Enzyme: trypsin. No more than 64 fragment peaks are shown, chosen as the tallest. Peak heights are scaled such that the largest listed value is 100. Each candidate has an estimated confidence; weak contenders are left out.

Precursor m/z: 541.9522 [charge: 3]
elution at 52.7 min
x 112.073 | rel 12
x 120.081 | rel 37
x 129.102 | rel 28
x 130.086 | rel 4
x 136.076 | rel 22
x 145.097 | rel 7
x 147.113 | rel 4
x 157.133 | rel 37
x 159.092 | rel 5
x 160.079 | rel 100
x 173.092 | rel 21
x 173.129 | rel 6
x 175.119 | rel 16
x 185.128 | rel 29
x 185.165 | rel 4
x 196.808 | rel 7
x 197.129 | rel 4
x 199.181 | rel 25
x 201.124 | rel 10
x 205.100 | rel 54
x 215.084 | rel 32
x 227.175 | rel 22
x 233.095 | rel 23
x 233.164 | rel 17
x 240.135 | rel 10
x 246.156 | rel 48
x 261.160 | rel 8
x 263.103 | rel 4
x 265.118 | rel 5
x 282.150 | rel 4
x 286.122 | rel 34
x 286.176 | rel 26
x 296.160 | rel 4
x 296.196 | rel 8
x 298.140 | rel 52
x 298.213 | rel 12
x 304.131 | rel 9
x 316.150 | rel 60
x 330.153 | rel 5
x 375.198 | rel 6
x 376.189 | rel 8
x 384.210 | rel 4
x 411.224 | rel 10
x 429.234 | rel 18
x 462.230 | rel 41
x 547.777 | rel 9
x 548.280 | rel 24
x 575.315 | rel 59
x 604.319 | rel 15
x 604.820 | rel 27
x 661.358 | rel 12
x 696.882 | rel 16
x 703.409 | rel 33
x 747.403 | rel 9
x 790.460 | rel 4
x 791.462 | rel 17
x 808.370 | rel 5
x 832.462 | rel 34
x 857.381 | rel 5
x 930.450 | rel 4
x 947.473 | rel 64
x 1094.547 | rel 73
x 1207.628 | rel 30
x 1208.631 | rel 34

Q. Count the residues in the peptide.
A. The peptide has 14 residues.

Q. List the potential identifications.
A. MTAILFDEKLSEAR (high)

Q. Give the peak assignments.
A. 120.08 [Imm-F] | 145.10 [int(TA-CO)] | 157.13 [int(AI-CO)] | 173.09 [int(TA)] | 173.13 [int(LS-CO)] | 175.12 [y1] | 185.13 [int(AI)] | 199.18 [int(IL-CO)] | 201.12 [int(LS)] | 205.10 [a2] | 215.08 [b2-H2O] | 227.18 [int(IL)] | 233.10 [b2] | 233.16 [int(LF-CO)] | 246.16 [y2] | 261.16 [int(LF)] | 263.10 [int(FD)] | 286.12 [b3-H2O] | 286.18 [int(TAI)] | 298.21 [int(AIL)] | 304.13 [b3] | 375.20 [y3] | 376.19 [int(LFD)] | 462.23 [y4] | 547.78 [y9^2+] | 575.32 [y5] | 604.32 [y10^2+] | 703.41 [y6] | 930.45 [y8-NH3] | 947.47 [y8] | 1094.55 [y9] | 1207.63 [y10] | 1208.63 [y10 isotope]

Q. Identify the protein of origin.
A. Leukotriene A-4 hydrolase homolog (SMACR_09169, A0A8S9A0X3), residues 432 to 445.

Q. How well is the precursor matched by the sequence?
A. Calculation gives m/z 541.9519, hence an error of +0.6 ppm.

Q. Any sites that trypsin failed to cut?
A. 1, namely after K9.

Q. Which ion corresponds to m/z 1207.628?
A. Identity of m/z 1207.628: y10 - the last 10 residues (LFDEKLSEAR), charge 1+.